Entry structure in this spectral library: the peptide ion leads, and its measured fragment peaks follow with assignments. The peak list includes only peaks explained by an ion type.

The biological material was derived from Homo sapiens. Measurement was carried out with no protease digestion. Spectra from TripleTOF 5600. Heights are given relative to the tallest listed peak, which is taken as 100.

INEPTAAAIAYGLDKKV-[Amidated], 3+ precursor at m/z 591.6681
136.075 53 imm Y
228.131 100 b2
357.175 69 b3
373.293 30 y3
708.905 36 y14++
875.509 29 y8-NH3
892.528 40 y8
1005.610 27 y9
1076.632 24 y10
1319.793 24 y13
1399.764 34 y14-NH3
1416.812 99 y14
1545.851 28 y15
1659.908 36 y16
Reliability: 0.99